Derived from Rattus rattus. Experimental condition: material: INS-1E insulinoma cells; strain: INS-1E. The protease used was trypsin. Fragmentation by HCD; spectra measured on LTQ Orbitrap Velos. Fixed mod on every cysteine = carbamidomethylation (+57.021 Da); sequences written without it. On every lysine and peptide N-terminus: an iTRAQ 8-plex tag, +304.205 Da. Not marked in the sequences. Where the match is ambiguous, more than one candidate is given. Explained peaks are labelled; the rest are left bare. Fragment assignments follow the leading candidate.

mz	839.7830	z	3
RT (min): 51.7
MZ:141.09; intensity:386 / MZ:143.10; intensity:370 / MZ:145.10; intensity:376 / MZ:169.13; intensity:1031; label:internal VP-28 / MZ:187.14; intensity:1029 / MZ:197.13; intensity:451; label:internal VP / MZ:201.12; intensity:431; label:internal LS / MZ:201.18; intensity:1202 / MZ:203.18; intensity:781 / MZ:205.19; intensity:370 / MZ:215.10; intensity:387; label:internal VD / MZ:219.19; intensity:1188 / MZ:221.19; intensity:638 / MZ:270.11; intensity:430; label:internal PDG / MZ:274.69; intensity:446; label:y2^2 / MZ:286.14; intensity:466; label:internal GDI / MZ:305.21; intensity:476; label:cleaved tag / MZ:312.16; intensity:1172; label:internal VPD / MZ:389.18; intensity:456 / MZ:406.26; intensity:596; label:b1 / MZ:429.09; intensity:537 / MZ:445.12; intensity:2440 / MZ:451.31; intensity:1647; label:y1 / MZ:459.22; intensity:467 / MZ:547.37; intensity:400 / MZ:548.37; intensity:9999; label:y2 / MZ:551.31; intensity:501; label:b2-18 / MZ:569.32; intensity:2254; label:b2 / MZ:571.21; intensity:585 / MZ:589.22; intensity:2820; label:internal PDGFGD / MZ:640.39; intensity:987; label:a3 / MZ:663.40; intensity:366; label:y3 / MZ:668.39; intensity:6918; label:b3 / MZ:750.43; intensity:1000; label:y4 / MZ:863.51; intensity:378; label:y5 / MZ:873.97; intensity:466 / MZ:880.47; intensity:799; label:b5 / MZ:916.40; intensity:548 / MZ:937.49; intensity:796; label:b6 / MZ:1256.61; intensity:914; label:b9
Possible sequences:
* TYVPDGFGDIVDALSDPK | secure
Chemical formula: C100[13C]14H177N25[15N]2O36; Precursor mass error: +0.5 ppm; Intensity explained: 74%; Bonds covered: 11 of 17; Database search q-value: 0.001; Observed mass: 2516.327 Da; Order not shown by the fragments: P4-D5, F7-D9, I10-A13